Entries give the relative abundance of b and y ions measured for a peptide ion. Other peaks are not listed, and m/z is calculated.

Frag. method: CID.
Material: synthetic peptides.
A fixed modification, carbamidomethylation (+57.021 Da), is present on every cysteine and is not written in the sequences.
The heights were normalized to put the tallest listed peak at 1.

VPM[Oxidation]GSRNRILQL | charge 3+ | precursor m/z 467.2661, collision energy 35
(197.128 0.06) b2
(260.160 0.02) y2
(344.164 0.03) b3
(373.245 0.03) y3
(401.185 0.26) b4
(457.735 0.66) b8^2+
(486.329 0.01) y4
(488.217 0.02) b5
(500.307 0.02) y8^2+
(514.277 0.04) b9^2+
(528.817 0.16) y9^2+
(570.819 0.13) b10^2+
(602.335 0.55) y10^2+
(634.848 0.29) b11^2+
(642.430 0.07) y5
(644.318 0.02) b6
(650.861 1.00) y11^2+
(758.361 0.01) b7

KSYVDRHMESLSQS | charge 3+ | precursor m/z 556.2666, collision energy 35
(216.134 0.04) b2
(234.108 0.02) y2
(321.140 0.02) y3
(375.201 0.01) b6^2+
(434.225 0.02) y4
(443.730 0.01) b7^2+
(459.703 0.01) y8^2+
(478.266 0.17) b4
(521.257 0.50) y5
(537.753 0.09) y9^2+
(573.772 0.11) b9^2+
(593.293 0.03) b5
(595.267 0.01) y10^2+
(617.288 0.02) b10^2+
(644.801 0.01) y11^2+
(650.299 0.01) y6
(673.830 0.40) b11^2+
(717.346 0.46) b12^2+
(726.333 0.06) y12^2+
(749.394 0.01) b6
(769.849 0.14) y13^2+
(781.340 1.00) y7
(781.375 1.00) b13^2+
(886.453 0.01) b7
(918.399 0.01) y8
(1074.500 0.01) y9
(1433.684 0.01) b12

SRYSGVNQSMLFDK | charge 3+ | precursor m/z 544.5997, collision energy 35
(204.106 0.01) b3^2+
(244.140 0.03) b2
(247.622 0.01) b4^2+
(261.650 0.01) y4^2+
(262.140 0.06) y2
(276.132 0.01) b5^2+
(325.666 0.05) b6^2+
(327.170 0.02) y5^2+
(370.686 0.02) y6^2+
(382.688 0.07) b7^2+
(407.204 0.01) b3
(409.208 0.12) y3
(434.715 0.06) y7^2+
(446.717 0.26) b8^2+
(490.233 0.12) b9^2+
(491.737 0.21) y8^2+
(494.236 0.02) b4
(522.292 0.16) y4
(541.271 0.01) y9^2+
(551.257 0.03) b5
(555.753 0.06) b10^2+
(569.782 0.08) y10^2+
(612.296 0.10) b11^2+
(613.298 0.14) y11^2+
(650.326 0.29) b6
(653.333 0.22) y5
(685.830 0.07) b12^2+
(694.829 1.00) y12^2+
(740.365 0.27) y6
(743.343 0.10) b13^2+
(764.369 0.06) b7
(868.423 0.07) y7
(892.427 0.01) b8
(979.459 0.01) b9
(982.466 0.03) y8
(1110.500 0.01) b10

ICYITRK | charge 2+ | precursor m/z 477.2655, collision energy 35
(147.113 0.01) y1
(259.176 0.01) y4^2+
(274.122 0.24) b2
(303.214 0.02) y2
(340.708 0.01) y5^2+
(404.213 0.14) b6^2+
(404.262 0.14) y3
(420.723 0.53) y6^2+
(437.185 0.08) b3
(517.346 0.21) y4
(550.269 0.01) b4
(651.317 0.01) b5
(680.409 1.00) y5
(807.418 0.06) b6
(840.440 0.11) y6

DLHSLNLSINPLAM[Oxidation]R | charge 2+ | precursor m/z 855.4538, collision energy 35
(322.154 0.04) y2
(366.177 0.23) b3
(393.191 0.09) y3
(453.209 0.17) b4
(459.247 0.04) y8^2+
(497.272 0.02) b9^2+
(506.276 0.04) y4
(554.293 0.02) b10^2+
(566.293 0.21) b5
(603.328 0.57) y5
(629.353 0.02) y11^2+
(659.362 0.05) b12^2+
(680.336 0.34) b6
(717.371 1.00) y6
(741.398 0.97) y13^2+
(768.398 0.02) b14^2+
(793.420 0.76) b7
(797.940 0.55) y14^2+
(830.455 0.34) y7
(880.452 0.16) b8
(917.487 0.98) y8
(993.536 0.27) b9
(1030.571 0.40) y9
(1107.579 0.49) b10
(1144.614 0.80) y10
(1204.632 0.02) b11
(1257.698 0.30) y11
(1317.716 0.16) b12
(1344.730 0.45) y12
(1388.753 0.10) b13
(1481.789 0.01) y13
(1535.789 0.08) b14

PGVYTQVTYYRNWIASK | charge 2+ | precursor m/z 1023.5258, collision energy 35
(305.182 0.07) y3
(417.213 0.10) b4
(418.266 0.10) y4
(518.261 0.07) b5
(519.280 0.01) y8^2+
(604.345 0.06) y5
(646.320 0.19) b6
(664.835 0.03) b11^2+
(700.870 0.04) y11^2+
(718.388 0.11) y6
(721.857 0.13) b12^2+
(745.388 0.27) b7
(764.899 0.04) y12^2+
(814.896 0.41) b13^2+
(815.423 0.41) y13^2+
(846.436 0.11) b8
(871.438 0.20) b14^2+
(874.489 0.33) y7
(896.954 0.40) y14^2+
(906.957 0.26) b15^2+
(946.489 0.16) y15^2+
(950.473 0.24) b16^2+
(974.999 0.15) y16^2+
(1009.499 0.08) b9
(1037.553 0.39) y8
(1172.562 0.09) b10
(1200.616 0.43) y9
(1301.664 1.00) y10
(1328.663 0.22) b11
(1400.732 0.49) y11
(1442.706 0.16) b12
(1528.791 0.26) y12
(1628.786 0.26) b13
(1629.838 0.33) y13
(1741.870 0.56) b14
(1792.902 0.08) y14
(1812.907 0.21) b15
(1891.970 0.01) y15
(1899.939 0.02) b16
(1948.992 0.01) y16

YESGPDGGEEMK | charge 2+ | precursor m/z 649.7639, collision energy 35
(278.153 0.06) y2
(293.113 0.29) b2
(380.145 0.08) b3
(383.158 0.01) y7^2+
(407.196 0.03) y3
(431.684 0.13) y8^2+
(437.167 0.03) b4
(460.195 0.01) y9^2+
(503.711 0.19) y10^2+
(534.219 0.01) b5
(536.238 0.02) y4
(568.232 0.03) y11^2+
(593.260 0.05) y5
(650.281 0.01) y6
(706.268 0.01) b7
(763.289 0.01) b8
(765.308 0.07) y7
(862.361 0.28) y8
(892.332 0.02) b9
(919.383 0.23) y9
(1006.415 1.00) y10
(1021.375 0.04) b10
(1135.457 0.03) y11
(1152.415 0.04) b11

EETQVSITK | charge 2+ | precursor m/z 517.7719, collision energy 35
(147.113 0.01) y1
(248.160 0.32) y2
(259.092 0.03) b2
(274.176 0.01) y5^2+
(338.205 0.02) y6^2+
(360.140 0.01) b3
(361.245 0.14) y3
(388.729 0.15) y7^2+
(448.277 1.00) y4
(453.251 0.02) y8^2+
(488.199 0.02) b4
(547.345 0.38) y5
(587.267 0.05) b5
(674.299 0.01) b6
(675.404 0.07) y6
(776.451 0.10) y7
(787.383 0.03) b7
(888.431 0.01) b8
(905.494 0.01) y8